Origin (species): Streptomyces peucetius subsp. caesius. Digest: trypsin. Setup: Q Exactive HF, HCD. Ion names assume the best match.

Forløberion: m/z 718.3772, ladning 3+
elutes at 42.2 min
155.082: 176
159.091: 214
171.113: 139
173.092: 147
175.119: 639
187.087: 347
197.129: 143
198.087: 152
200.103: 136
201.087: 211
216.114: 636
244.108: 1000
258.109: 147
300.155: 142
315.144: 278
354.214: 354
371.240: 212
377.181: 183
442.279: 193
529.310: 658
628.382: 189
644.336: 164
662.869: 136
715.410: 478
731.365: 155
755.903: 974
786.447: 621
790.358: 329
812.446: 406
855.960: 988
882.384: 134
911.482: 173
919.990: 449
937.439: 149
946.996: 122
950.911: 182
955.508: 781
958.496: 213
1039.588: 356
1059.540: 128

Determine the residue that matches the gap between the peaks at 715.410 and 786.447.
gap=71.037; residue=alanine (A); residue mass=71.037

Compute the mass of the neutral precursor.
2152.110 Da, from (m/z − 1.00728) × 3.

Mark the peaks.
175.12: y1 +R
371.24: y3 +PV
442.28: y4 +A
529.31: y5 +S
628.38: y6 +V
715.41: y7 +S
786.45: y8 +A
1039.59: y11 +PGV
662.87: y13++ +RE
755.90: y15++ +GE
812.45: y16++ +I
855.96: y17++ +S
919.99: y18++ +Q
955.51: y19++ +A
244.11: b2 +GW
315.14: b3 +A
354.21: y3-NH3
911.48: y18-NH3++
947.00: y19-NH3++
216.11: a2
155.08: int(PG)
171.11: int(IG)
197.13: int(PV)
200.10: int(AQ)
300.16: int(IGE)
159.09: W immonium

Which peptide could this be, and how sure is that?
GWAQSIGEREPGVASVSAPVR (0.99)

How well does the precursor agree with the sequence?
Using the theoretical m/z of 718.3748, one obtains an error of +3.4 ppm.

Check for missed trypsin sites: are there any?
The missed-cleavage count is 1, with no cut after R9.

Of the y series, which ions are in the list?
y1, y3, y4, y5, y6, y7, y8, y11, y13, y15, y16, y17, y18 and y19.